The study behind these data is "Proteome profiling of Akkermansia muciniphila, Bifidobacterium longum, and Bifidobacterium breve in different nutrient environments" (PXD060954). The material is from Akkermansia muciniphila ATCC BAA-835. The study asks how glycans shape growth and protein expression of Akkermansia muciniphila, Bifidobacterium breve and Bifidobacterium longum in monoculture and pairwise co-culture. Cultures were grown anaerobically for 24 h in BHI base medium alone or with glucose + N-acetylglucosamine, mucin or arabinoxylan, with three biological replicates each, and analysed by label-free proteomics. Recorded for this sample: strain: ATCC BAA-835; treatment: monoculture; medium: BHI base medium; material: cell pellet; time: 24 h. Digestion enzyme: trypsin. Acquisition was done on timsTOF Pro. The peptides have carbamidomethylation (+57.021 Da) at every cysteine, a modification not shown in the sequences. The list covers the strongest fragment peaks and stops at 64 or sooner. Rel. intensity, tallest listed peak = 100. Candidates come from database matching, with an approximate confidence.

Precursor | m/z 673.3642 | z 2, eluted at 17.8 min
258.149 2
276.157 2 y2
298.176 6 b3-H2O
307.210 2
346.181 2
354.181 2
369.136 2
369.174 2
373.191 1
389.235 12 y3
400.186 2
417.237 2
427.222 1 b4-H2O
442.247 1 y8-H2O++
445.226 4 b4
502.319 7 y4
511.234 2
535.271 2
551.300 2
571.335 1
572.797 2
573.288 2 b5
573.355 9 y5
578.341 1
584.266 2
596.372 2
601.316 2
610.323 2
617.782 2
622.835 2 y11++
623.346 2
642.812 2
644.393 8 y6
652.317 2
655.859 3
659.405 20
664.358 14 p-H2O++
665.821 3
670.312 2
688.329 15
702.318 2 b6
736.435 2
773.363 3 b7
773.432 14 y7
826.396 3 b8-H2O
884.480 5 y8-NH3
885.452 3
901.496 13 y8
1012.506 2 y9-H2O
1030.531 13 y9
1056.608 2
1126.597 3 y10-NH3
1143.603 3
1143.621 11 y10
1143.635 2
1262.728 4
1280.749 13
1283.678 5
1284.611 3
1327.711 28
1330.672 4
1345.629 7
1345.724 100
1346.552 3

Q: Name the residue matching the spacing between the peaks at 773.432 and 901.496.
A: The gap is 128.064, which matches glutamine (Q), residue mass 128.059.

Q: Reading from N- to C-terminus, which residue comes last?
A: Lysine (K).

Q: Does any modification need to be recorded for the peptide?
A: No, none to report.

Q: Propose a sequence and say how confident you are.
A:
- TTLEQEAAILEK 0.99

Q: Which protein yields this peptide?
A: Chromosome partition protein Smc (Amuc_0706, B2UQ08), residues 36 to 47.